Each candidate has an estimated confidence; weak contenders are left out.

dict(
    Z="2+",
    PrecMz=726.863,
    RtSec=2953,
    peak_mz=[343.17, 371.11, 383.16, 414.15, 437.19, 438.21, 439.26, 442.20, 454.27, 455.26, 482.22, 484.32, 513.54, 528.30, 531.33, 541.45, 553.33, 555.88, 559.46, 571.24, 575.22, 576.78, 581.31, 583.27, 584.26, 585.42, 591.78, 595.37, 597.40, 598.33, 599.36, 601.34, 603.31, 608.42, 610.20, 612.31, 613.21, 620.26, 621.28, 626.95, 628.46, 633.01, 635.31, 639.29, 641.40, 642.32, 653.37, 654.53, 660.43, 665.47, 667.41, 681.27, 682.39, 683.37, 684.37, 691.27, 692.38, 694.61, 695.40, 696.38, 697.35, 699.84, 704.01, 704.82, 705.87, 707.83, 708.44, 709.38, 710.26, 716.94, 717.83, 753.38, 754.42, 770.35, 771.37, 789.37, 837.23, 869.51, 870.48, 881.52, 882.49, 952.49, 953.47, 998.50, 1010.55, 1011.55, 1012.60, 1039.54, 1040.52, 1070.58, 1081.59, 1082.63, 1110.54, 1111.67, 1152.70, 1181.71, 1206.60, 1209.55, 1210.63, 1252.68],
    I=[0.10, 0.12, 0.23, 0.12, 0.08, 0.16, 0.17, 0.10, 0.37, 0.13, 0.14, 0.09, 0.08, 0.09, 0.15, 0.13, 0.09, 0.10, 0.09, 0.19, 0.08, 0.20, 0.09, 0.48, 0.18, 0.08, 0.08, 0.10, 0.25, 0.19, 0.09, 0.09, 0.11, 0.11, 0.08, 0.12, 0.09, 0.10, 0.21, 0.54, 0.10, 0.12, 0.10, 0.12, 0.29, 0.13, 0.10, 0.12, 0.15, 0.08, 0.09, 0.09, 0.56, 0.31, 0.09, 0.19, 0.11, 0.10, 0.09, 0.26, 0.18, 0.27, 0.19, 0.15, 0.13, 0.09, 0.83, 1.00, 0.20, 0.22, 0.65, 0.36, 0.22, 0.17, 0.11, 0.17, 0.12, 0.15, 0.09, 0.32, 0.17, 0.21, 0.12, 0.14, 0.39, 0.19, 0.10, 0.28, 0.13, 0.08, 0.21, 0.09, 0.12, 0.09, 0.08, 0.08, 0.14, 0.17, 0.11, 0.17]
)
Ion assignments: y4 = 531.33, y5 = 660.43, y6 = 789.37, y7 = 952.49, y8 = 1039.54, y9 = 1110.54, y10 = 1181.71, y11 = 1252.68, y11^2 = 626.95, b4 = 343.17, b5 = 414.15, b11 = 1209.55, parent-H2O^2 = 717.83, y7 iso1 = 953.47, y8 iso1 = 1040.52, y9 iso1 = 1111.67, b11 iso1 = 1210.63
Interpretation: TVAAASYEEMRPK [very strong]
Calculated monoisotopic mass: 1451.7079 Da
Share of listed intensity explained: 19%
Bonds covered: 9 of 12
Protein: Peptidylprolyl cis-trans isomerase (MXAN_0468, Q1DF35)
Location: 282-294
Species: Myxococcus xanthus
Residues whose order the peaks leave open: T1-V2, M10-R11, P12-K13

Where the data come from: Sample source (organism): Myxococcus xanthus DK 1622. Sample conditions: strain: DK1622; material: colony cells from interaction zone; medium: CTT agar (1.5%); pairing: wild type with wild type (non-boundary); genotype: wild type. Digestion enzyme: trypsin. How were the spectra acquired? On LTQ Orbitrap Velos, using CID. Fragments were measured at unit resolution, so match them within 0.5 m/z.